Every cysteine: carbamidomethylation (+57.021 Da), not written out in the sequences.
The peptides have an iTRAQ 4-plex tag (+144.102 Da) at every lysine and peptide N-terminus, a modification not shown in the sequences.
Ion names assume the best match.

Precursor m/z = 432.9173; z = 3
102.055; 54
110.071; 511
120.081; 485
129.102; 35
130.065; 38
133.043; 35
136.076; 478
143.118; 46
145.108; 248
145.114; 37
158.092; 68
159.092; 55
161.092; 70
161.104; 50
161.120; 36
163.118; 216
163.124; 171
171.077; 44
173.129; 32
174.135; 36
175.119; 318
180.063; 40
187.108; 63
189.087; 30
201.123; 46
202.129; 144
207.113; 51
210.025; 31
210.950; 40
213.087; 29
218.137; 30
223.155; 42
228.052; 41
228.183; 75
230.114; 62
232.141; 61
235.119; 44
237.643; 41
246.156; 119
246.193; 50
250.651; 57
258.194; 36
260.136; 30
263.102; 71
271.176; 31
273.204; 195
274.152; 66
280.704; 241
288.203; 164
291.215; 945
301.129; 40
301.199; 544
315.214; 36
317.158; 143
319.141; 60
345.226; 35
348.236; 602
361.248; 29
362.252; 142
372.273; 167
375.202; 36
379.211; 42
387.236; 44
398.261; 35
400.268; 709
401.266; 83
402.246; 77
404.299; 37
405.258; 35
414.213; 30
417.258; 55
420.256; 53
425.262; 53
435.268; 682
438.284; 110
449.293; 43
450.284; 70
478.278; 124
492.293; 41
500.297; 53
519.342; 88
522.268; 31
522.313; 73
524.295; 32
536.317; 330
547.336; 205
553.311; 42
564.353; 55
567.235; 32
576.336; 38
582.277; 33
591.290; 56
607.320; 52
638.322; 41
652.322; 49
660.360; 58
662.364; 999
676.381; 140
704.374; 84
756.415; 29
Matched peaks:
120.081: immonium F
145.108: intact tag
161.092: internal TS-CO
171.077: internal TS-H2O
173.129: internal VT-CO
174.135: a1+
189.087: internal TS
201.123: internal VT
202.129: b1+
218.137: y3++
263.102: internal FD
273.204: a2+
291.215: y1+
301.199: b2+
348.236: y2+
372.273: a3+
400.268: b3+
417.258: y3-H2O+
435.268: y3+
519.342: a4+
536.317: y4+
547.336: b4+
662.364: b5+
Assignment: GVVFDVTSGK - very strong, 99%
PTMs: only the fixed ones; Calculated monoisotopic mass: 1295.7329 Da; Precursor error: -2.2 ppm; Share of listed intensity explained: 54%; Source protein: Neudesin (Nenf, Q9CQ45); Protein's organism: Mus musculus; Order not shown by the fragments: none

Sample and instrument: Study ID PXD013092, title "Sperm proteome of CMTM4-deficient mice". This sample is of Mus musculus origin. Experimental condition: material: sperm; itraq mix: Cmtm4 knockout and wild type. The proteins underwent trypsin digestion. Mass spectrometer used: Q Exactive.